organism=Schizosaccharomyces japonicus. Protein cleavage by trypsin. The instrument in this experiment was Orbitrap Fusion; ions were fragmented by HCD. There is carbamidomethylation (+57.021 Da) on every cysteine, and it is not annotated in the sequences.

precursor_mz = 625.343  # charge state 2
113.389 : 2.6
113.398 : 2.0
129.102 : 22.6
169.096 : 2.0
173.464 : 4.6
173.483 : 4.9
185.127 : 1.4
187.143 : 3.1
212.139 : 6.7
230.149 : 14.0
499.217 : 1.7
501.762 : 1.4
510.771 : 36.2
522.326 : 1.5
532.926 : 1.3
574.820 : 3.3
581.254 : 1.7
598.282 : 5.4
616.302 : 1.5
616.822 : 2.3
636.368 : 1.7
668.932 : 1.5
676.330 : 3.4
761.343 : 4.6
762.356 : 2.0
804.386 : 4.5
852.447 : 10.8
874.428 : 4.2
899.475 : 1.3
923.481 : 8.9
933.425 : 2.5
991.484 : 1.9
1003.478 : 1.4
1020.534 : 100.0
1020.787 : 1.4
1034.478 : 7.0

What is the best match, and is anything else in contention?
TKPASENVYLK
Probability: 99%

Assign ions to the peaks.
- 1020.534: y9
- 510.771: y9++
- 129.102: y1-H2O
- 230.149: b2
- 852.447: y7
- 923.481: y8
- 212.139: b2-H2O
- 598.282: int PASENV
- 574.820: y10++
- 616.822: parent-NH3++
- 169.096: int PA
- 499.217: int PASEN
- 636.368: y5
- 522.326: y4
- 501.762: y9-H2O++

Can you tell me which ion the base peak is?
The ion y9 accounts for m/z 1020.534: the last 9 residues (PASENVYLK), charge 1+.

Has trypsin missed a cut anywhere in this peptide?
No site was missed.